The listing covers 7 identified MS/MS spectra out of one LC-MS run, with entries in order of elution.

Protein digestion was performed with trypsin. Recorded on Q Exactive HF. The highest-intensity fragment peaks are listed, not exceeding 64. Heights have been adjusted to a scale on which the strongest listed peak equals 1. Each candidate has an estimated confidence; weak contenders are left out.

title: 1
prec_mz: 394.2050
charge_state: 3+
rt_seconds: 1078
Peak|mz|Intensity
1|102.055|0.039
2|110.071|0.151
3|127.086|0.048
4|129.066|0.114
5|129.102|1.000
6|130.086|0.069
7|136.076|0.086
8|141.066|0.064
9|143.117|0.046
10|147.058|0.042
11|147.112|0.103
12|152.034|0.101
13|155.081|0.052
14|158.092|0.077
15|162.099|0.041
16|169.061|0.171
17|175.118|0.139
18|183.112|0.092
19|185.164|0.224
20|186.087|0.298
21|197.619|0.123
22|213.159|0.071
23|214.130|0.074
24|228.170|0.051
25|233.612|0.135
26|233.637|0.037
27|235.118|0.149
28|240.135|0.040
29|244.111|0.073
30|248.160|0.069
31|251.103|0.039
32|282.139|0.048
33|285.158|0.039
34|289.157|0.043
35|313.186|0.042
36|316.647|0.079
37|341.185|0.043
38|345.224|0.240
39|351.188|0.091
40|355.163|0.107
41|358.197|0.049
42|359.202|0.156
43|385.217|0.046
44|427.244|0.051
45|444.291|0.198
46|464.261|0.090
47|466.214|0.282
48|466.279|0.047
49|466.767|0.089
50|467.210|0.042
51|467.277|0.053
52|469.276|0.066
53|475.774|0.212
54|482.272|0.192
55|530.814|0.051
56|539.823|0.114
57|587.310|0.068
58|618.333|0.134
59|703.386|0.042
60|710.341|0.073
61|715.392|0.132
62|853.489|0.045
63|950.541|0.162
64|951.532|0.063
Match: GRHDPC[+71.0371]VGIR (confidence 90%)
Fragment ions: 110.07 [H immonium]; 158.09 [y1-17]; 175.12 [y1]; 214.13 [b2]; 233.61 [b4^2+]; 282.14 [b5^2+]; 345.22 [y3]; 351.19 [b3]; 358.20 [y6^2+]; 444.29 [y4]; 466.21 [b4]; 618.33 [y5]; 715.39 [y6]
Looks chimeric with: GQVLVKPGSVKPHTK, charge 4, m/z 394.49; its peaks: 147.11 [y1]; 186.09 [b2]; 248.16 [y2]; 285.16 [b3]; 385.22 [y3]; 482.27 [y4]; 853.49 [y8]; 950.54 [y9]

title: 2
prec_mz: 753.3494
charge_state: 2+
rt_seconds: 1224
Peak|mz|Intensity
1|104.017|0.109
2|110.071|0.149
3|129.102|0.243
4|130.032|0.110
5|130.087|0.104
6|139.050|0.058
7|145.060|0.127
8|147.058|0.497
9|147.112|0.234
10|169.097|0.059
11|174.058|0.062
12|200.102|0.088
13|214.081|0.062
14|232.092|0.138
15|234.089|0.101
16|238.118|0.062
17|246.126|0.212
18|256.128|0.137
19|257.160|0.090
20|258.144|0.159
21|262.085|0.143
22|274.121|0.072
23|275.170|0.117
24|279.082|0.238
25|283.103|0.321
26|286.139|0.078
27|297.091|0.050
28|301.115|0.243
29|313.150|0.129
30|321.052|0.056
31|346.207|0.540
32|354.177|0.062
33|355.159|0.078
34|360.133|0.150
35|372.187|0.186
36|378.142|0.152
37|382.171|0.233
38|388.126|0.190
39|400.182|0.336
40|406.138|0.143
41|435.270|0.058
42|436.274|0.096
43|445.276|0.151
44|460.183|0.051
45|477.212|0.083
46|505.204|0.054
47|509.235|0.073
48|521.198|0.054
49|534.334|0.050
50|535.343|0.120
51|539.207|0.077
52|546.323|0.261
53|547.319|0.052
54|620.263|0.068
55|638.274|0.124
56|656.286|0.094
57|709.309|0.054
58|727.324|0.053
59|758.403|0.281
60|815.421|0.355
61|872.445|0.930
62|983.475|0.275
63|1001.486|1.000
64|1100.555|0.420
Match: SGSC[+71.0371]VEGGPDTVAQK (confidence 90%)
Fragment ions: 129.10 [y1-18]; 130.09 [y1-17]; 145.06 [b2]; 147.11 [y1]; 200.10 [internal AQ]; 214.08 [b3-18]; 232.09 [b3]; 234.09 [internal SC[+71.0371]-28]; 246.13 [internal C[+71.0371]V-28]; 257.16 [y2-18]; 258.14 [y2-17]; 262.09 [internal SC[+71.0371]]; 274.12 [internal C[+71.0371]V]; 275.17 [y2]; 286.14 [internal VEG]; 346.21 [y3]; 378.14 [a4]; 388.13 [b4-18]; 406.14 [b4]; 445.28 [y4]; 460.18 [internal C[+71.0371]VEG]; 477.21 [a5]; 505.20 [b5]; 546.32 [y5]; 758.40 [y7]; 815.42 [y8]; 872.45 [y9]; 983.48 [y10-18]; 1001.49 [y10]; 1100.56 [y11]

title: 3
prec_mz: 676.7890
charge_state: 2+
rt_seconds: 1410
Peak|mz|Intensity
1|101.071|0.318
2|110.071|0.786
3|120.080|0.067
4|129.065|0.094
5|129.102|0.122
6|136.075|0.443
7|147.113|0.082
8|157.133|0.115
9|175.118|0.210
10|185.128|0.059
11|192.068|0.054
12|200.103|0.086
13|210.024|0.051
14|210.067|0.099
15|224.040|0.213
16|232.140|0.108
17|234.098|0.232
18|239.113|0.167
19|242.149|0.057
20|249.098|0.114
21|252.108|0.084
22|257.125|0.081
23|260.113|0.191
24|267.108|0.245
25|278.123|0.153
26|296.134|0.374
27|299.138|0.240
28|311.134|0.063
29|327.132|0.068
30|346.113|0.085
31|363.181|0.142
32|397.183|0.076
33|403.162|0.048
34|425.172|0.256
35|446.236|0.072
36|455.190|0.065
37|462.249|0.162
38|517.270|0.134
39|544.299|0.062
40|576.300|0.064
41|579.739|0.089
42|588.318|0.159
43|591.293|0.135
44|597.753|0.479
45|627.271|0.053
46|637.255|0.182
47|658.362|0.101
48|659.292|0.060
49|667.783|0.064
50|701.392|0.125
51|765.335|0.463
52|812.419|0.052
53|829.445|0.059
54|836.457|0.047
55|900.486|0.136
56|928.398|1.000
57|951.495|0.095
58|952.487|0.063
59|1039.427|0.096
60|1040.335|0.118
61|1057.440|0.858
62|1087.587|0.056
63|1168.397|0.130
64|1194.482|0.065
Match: GTHEYC[+71.0371]EVMGR (confidence 90%)
Fragment ions: 110.07 [H immonium]; 136.08 [Y immonium]; 175.12 [y1]; 232.14 [y2]; 239.11 [internal TH]; 249.10 [internal HE-18]; 267.11 [internal HE]; 278.12 [b3-18]; 296.13 [b3]; 363.18 [y3]; 397.18 [a4]; 403.16 [internal C[+71.0371]EV]; 425.17 [b4]; 462.25 [y4]; 591.29 [y5]; 597.75 [y9^2+]; 667.78 [precursor-18^2+]; 765.34 [y6]; 928.40 [y7]; 1039.43 [y8-18]; 1057.44 [y8]

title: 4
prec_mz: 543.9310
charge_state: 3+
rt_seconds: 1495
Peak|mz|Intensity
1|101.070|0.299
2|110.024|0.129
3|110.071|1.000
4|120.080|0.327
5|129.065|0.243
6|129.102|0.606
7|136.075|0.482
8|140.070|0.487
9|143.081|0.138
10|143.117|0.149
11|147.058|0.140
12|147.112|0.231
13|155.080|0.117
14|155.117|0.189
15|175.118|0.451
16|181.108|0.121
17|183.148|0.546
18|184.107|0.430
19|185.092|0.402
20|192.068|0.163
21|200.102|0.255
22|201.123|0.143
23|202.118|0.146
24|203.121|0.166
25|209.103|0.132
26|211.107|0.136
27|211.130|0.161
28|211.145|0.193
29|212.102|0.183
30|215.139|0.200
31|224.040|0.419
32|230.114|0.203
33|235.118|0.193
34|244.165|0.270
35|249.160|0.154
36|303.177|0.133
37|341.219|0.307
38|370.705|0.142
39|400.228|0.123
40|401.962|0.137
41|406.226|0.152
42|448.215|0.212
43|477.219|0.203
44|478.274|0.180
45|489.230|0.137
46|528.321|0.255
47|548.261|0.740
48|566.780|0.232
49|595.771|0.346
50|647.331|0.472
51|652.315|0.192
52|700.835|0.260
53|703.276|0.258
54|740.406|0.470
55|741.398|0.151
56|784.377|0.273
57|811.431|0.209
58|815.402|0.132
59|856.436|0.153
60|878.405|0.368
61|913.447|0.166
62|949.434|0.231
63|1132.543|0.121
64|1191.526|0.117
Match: QTPLYDQHVAC[+71.0371]GAR (confidence 90%)
Fragment ions: 101.07 [a1]; 110.07 [H immonium]; 136.08 [Y immonium]; 175.12 [y1]; 202.12 [a2]; 212.10 [b2-18]; 230.11 [b2]; 303.18 [y3]; 448.22 [y8-17^2+]; 477.22 [y4]; 489.23 [internal PLYD]; 548.26 [y5]; 595.77 [y10^2+]; 647.33 [y6]; 652.32 [y11^2+]; 700.84 [y12^2+]; 784.38 [y7]

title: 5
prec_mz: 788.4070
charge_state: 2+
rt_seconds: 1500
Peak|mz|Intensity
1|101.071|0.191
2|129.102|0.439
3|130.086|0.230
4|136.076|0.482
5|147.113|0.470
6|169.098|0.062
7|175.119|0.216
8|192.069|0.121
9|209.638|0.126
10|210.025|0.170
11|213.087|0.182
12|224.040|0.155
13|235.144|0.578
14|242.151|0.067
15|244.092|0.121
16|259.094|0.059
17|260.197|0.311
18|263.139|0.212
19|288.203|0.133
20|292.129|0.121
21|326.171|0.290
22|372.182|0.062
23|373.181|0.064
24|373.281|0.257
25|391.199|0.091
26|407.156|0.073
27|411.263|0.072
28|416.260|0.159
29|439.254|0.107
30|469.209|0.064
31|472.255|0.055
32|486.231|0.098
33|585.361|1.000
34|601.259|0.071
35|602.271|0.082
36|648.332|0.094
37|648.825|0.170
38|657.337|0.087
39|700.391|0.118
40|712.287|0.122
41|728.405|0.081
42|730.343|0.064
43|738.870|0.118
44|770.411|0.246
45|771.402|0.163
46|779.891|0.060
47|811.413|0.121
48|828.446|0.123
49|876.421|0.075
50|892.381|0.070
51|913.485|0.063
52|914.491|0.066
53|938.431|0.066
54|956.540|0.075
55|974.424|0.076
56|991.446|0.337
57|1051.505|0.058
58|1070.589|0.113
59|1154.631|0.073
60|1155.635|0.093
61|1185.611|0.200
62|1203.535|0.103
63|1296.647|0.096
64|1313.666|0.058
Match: VYQDNKQDPDLLK (confidence 99%)
Elemental formula: C69H110N18O24 | Calculated mass: 1574.7940 Da | Intensity explained: 72% | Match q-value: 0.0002
Fragment ions: 101.07 [Q immonium]; 129.10 [y1-18]; 130.09 [y1-17]; 136.08 [Y immonium]; 147.11 [y1]; 213.09 [internal DP]; 235.14 [a2]; 244.09 [internal QD]; 260.20 [y2]; 263.14 [b2]; 292.13 [internal YQ]; 326.17 [internal PDL]; 373.28 [y3]; 391.20 [b3]; 407.16 [internal YQD]; 439.25 [internal PDLL]; 486.23 [internal QDNK]; 585.36 [y5]; 602.27 [b10^2+]; 648.33 [y11-18^2+]; 648.83 [y11-17^2+]; 657.34 [y11^2+]; 700.39 [y6]; 738.87 [y12^2+]; 779.89 [precursor-17^2+]; 811.41 [y7-17]; 828.45 [y7]; 876.42 [b7]; 956.54 [y8]; 974.42 [b8-17]; 991.45 [b8]; 1070.59 [y9]; 1185.61 [y10]; 1203.54 [b10]; 1296.65 [y11-17]; 1313.67 [y11]

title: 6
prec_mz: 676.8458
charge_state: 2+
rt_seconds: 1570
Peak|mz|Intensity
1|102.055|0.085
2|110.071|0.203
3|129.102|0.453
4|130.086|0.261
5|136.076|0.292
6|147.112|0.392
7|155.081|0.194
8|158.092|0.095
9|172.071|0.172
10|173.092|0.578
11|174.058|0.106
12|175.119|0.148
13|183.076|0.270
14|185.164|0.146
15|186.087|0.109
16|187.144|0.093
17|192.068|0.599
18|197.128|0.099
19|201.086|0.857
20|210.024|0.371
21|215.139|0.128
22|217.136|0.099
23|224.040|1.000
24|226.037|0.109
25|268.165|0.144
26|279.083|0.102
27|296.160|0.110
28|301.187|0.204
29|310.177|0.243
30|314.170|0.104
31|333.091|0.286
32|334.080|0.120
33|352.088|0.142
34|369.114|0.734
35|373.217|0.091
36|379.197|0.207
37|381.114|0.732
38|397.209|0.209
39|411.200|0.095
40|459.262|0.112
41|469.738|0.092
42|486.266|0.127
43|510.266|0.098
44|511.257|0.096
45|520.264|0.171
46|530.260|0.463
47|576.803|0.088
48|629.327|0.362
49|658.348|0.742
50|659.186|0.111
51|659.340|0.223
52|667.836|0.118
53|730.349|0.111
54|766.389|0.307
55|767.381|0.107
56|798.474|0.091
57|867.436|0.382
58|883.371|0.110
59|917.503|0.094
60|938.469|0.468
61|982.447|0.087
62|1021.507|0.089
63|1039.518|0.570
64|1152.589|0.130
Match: EALTATHVGYYK (confidence 99%)
Elemental formula: C62H93N15O19 | Calculated mass: 1351.6772 Da | Intensity explained: 49% | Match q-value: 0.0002
Fragment ions: 102.06 [a1]; 110.07 [H immonium]; 129.10 [y1-18]; 130.09 [y1-17]; 136.08 [Y immonium]; 147.11 [y1]; 173.09 [a2]; 183.08 [b2-18]; 187.14 [internal LT-28]; 197.13 [internal LT-18]; 201.09 [b2]; 215.14 [internal LT]; 296.16 [b3-18]; 310.18 [y2]; 314.17 [b3]; 397.21 [b4-18]; 411.20 [internal TATH]; 469.74 [y8^2+]; 511.26 [y9-18^2+]; 520.26 [y9^2+]; 530.26 [y4]; 576.80 [y10^2+]; 629.33 [y5]; 667.84 [precursor-18^2+]; 766.39 [y6]; 867.44 [y7]; 938.47 [y8]; 1021.51 [y9-18]; 1039.52 [y9]

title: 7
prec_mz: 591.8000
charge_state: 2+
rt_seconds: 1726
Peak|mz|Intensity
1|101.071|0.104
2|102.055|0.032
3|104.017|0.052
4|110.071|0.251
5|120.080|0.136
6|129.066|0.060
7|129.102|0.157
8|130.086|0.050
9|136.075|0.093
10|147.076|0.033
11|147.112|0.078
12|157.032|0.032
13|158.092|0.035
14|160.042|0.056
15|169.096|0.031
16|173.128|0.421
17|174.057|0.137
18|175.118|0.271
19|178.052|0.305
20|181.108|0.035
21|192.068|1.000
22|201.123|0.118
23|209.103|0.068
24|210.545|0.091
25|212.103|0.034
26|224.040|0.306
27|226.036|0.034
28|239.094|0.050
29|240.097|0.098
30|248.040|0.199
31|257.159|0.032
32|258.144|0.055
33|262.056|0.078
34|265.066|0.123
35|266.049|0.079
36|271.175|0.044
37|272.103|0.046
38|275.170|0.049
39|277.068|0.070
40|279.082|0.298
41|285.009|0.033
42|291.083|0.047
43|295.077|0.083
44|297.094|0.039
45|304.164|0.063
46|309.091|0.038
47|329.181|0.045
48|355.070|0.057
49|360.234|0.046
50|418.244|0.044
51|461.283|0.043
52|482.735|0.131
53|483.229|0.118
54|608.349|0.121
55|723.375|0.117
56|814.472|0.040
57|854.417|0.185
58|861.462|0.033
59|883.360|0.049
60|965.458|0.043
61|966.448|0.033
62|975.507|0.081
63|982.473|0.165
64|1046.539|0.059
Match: SIQMDFTGKR (confidence 99%)
Elemental formula: C50H83N15O16S | Calculated mass: 1181.5863 Da | Intensity explained: 30% | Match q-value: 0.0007
Fragment ions: 101.07 [Q immonium]; 120.08 [F immonium]; 158.09 [y1-17]; 173.13 [a2]; 175.12 [y1]; 201.12 [b2]; 329.18 [b3]; 360.23 [y3]; 461.28 [y4]; 482.74 [y8-18^2+]; 483.23 [y8-17^2+]; 608.35 [y5]; 723.38 [y6]; 854.42 [y7]; 982.47 [y8]